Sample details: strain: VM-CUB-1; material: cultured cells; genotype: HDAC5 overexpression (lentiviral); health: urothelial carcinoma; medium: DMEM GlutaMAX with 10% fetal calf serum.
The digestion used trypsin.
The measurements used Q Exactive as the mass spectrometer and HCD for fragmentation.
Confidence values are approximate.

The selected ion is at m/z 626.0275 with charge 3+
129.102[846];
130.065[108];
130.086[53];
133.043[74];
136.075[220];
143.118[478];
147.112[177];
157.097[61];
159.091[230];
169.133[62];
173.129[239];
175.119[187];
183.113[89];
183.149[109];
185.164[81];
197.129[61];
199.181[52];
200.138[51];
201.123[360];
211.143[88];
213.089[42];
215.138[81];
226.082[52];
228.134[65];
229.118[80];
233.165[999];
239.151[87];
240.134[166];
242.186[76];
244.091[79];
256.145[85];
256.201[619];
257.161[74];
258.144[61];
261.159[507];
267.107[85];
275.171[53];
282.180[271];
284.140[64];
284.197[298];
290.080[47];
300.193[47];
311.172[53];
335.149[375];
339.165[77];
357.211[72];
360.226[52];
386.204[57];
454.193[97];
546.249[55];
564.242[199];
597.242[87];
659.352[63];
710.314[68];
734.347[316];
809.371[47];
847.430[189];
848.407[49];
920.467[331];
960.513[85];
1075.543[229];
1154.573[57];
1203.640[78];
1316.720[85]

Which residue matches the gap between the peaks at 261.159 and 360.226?
Subtraction gives 99.067, which matches the residue mass of valine (V) (99.068).

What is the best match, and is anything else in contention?
FLVTVIKDLLGLC[+57.0215]EQK (confidence 99%)

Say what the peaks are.
m/z 233.165: a2
m/z 129.102: y1-H2O
m/z 261.159: b2
m/z 734.347: y6
m/z 284.197: int. LLG
m/z 282.180: int. VTV-H2O
m/z 1075.543: y9
m/z 564.242: y4
m/z 847.430: y7
m/z 147.112: y1
m/z 960.513: y8
m/z 1316.720: y11
m/z 1203.640: y10
m/z 339.165: y5^2
m/z 257.161: y2-H2O
m/z 133.043: C(cam) immonium
m/z 357.211: int. IKD
m/z 258.144: y2-NH3
m/z 386.204: y3-H2O
m/z 130.086: y1-NH3
m/z 275.171: y2
m/z 360.226: b3
m/z 300.193: int. VTV

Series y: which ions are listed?
y1, y2, y4, y5, y6, y7, y8, y9, y10 and y11.

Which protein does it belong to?
Exportin-1 (XPO1, O14980), residues 516 to 531.

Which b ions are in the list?
b2 and b3.